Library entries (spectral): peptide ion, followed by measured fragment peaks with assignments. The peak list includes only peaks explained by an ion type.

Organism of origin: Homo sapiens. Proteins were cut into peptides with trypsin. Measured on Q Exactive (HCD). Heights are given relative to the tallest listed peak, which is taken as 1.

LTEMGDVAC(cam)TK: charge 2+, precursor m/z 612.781
m/z 129.102: 0.21 "y1-H2O";
m/z 130.086: 0.07 "y1-NH3";
m/z 133.043: 0.10 "immonium C(cam)";
m/z 147.113: 0.21 "y1";
m/z 171.112: 0.04 "VA internal";
m/z 187.144: 0.69 "a2";
m/z 189.068: 0.04 "MG internal";
m/z 197.128: 0.75 "b2-H2O";
m/z 203.102: 0.22 "TE-CO internal";
m/z 213.086: 0.10 "TE-H2O internal";
m/z 215.139: 0.65 "b2";
m/z 230.150: 0.08 "y2-H2O";
m/z 231.097: 0.27 "TE internal";
m/z 232.074: 0.05 "AC(cam) internal";
m/z 233.096: 0.09 "EM-CO internal";
m/z 234.091: 0.07 "C(cam)T-CO internal";
m/z 243.079: 0.10 "EM-H2O internal";
m/z 248.160: 0.34 "y2";
m/z 261.089: 0.04 "EM internal";
m/z 262.086: 0.06 "C(cam)T internal";
m/z 272.124: 0.16 "GDV internal";
m/z 304.095: 0.14 "MGD internal";
m/z 326.171: 0.44 "b3-H2O";
m/z 343.161: 0.09 "GDVA internal";
m/z 344.181: 0.26 "b3";
m/z 390.180: 0.05 "y3-H2O";
m/z 408.190: 0.48 "y3";
m/z 475.220: 0.12 "b4";
m/z 479.227: 0.53 "y4";
m/z 496.712: 0.06 "y9-H2O^2";
m/z 505.717: 0.16 "y9^2";
m/z 556.238: 0.12 "y10^2";
m/z 578.295: 0.33 "y5";
m/z 603.776: 0.28 "precursor-H2O^2";
m/z 693.322: 0.17 "y6";
m/z 750.343: 1.00 "y7";
m/z 881.383: 0.68 "y8";
m/z 992.410: 0.09 "y9-H2O";
m/z 1010.425: 0.75 "y9";
m/z 1111.474: 0.20 "y10"
How sure: firm, 99%

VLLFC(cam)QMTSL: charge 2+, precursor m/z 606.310
m/z 120.081: 0.20 "immonium F";
m/z 132.102: 0.71 "y1";
m/z 133.043: 0.16 "immonium C(cam)";
m/z 161.092: 0.08 "TS-CO internal";
m/z 171.076: 0.05 "TS-H2O internal";
m/z 185.164: 0.62 "a2";
m/z 189.086: 0.16 "TS internal";
m/z 199.180: 0.06 "LL-CO internal";
m/z 201.123: 0.11 "y2-H2O";
m/z 213.159: 0.72 "b2";
m/z 219.133: 1.00 "y2";
m/z 227.175: 0.06 "LL internal";
m/z 233.165: 0.10 "LF-CO internal";
m/z 260.107: 0.05 "QM internal";
m/z 261.159: 0.06 "LF internal";
m/z 289.096: 0.29 "C(cam)Q internal";
m/z 308.106: 0.12 "FC(cam) internal";
m/z 320.181: 0.14 "y3";
m/z 326.243: 0.24 "b3";
m/z 420.135: 0.07 "C(cam)QM internal";
m/z 436.163: 0.12 "FC(cam)Q internal";
m/z 445.318: 0.03 "a4";
m/z 451.224: 0.05 "y4";
m/z 473.311: 0.05 "b4";
m/z 521.182: 0.03 "C(cam)QMT internal";
m/z 549.246: 0.05 "LFC(cam)Q internal";
m/z 567.206: 0.03 "FC(cam)QM internal";
m/z 579.280: 0.06 "y5";
m/z 597.301: 0.05 "precursor-H2O^2";
m/z 633.342: 0.04 "b5";
m/z 739.308: 0.07 "y6";
m/z 761.399: 0.14 "b6";
m/z 868.372: 0.04 "y7-H2O";
m/z 886.382: 0.03 "y7";
m/z 892.442: 0.13 "b7";
m/z 975.478: 0.10 "b8-H2O";
m/z 981.455: 0.04 "y8-H2O";
m/z 993.487: 0.10 "b8";
m/z 1062.513: 0.09 "b9-H2O"
How sure: firm, 99%

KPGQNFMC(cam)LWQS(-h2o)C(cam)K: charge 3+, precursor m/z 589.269
m/z 120.080: 0.82 "immonium F";
m/z 129.102: 1.00 "y1-H2O";
m/z 130.086: 0.33 "y1-NH3";
m/z 133.043: 0.53 "immonium C(cam)";
m/z 147.113: 0.52 "y1";
m/z 159.091: 0.94 "immonium W";
m/z 198.087: 0.16 "QS(-h2o) internal";
m/z 246.126: 0.19 "C(cam)L-CO internal";
m/z 274.122: 0.14 "C(cam)L internal";
m/z 283.141: 0.18 "PGQ internal";
m/z 300.168: 0.09 "LW internal";
m/z 307.143: 0.22 "y2";
m/z 315.142: 0.12 "WQ internal";
m/z 336.675: 0.09 "b6^2";
m/z 345.654: 0.18 "y5^2";
m/z 359.137: 0.35 "y3-NH3";
m/z 376.164: 0.97 "y3";
m/z 397.182: 0.13 "PGQN internal";
m/z 402.195: 0.12 "b7^2";
m/z 482.210: 0.22 "b8^2";
m/z 487.195: 0.15 "y4-NH3";
m/z 504.223: 0.52 "y4";
m/z 508.253: 0.10 "b5-NH3";
m/z 525.276: 0.26 "b5";
m/z 530.237: 0.11 "b9-NH3^2";
m/z 538.753: 0.07 "b9^2";
m/z 544.251: 0.16 "PGQNF internal";
m/z 631.795: 0.09 "b10^2";
m/z 632.296: 0.09 "b10^2+i";
m/z 672.345: 0.38 "b6";
m/z 675.290: 0.11 "PGQNFM internal";
m/z 690.301: 0.68 "y5";
m/z 695.825: 0.08 "b11^2";
m/z 696.322: 0.09 "b11^2+i";
m/z 803.385: 0.61 "b7";
m/z 963.412: 0.57 "b8";
m/z 1076.499: 0.28 "b9"
How sure: good, 90%

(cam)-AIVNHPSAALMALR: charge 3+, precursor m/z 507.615
m/z 110.071: 0.67 "immonium H";
m/z 112.087: 0.02 "immonium R-NH3";
m/z 157.097: 0.03 "PS-CO internal";
m/z 157.133: 0.04 "AL-CO internal";
m/z 158.092: 0.03 "y1-NH3";
m/z 167.081: 0.03 "PS-H2O internal";
m/z 175.119: 0.16 "y1";
m/z 185.091: 0.04 "PS internal";
m/z 185.128: 0.02 "AL internal";
m/z 214.155: 1.00 "a2";
m/z 224.114: 0.06 "NH-CO internal";
m/z 235.118: 0.07 "HP internal";
m/z 238.119: 0.04 "PSA-H2O internal";
m/z 242.150: 0.22 "b2";
m/z 252.109: 0.12 "NH internal";
m/z 256.128: 0.05 "PSA internal";
m/z 271.177: 0.03 "y2-NH3";
m/z 288.202: 0.02 "y2";
m/z 316.169: 0.02 "ALM internal";
m/z 327.164: 0.08 "PSAA internal";
m/z 341.218: 0.02 "b3";
m/z 351.177: 0.18 "VNH internal";
m/z 359.240: 0.10 "y3";
m/z 440.248: 0.03 "PSAAL internal";
m/z 459.742: 0.03 "b9^2";
m/z 464.259: 0.02 "IVNH internal";
m/z 465.264: 0.11 "y9^2";
m/z 490.280: 0.15 "y4";
m/z 524.786: 0.07 "y10-H2O^2";
m/z 533.795: 0.09 "y10^2";
m/z 590.817: 0.13 "y11^2";
m/z 603.364: 0.09 "y5";
m/z 631.342: 0.02 "y12-H2O^2";
m/z 631.839: 0.11 "y12-NH3^2";
m/z 640.350: 0.98 "y12^2";
m/z 674.403: 0.07 "y6";
m/z 696.892: 0.16 "y13^2";
m/z 745.440: 0.08 "y7";
m/z 832.469: 0.14 "y8";
m/z 911.508: 0.03 "y9-H2O";
m/z 912.500: 0.02 "y9-NH3";
m/z 929.521: 0.70 "y9";
m/z 1066.581: 0.03 "y10"
How sure: good, 85%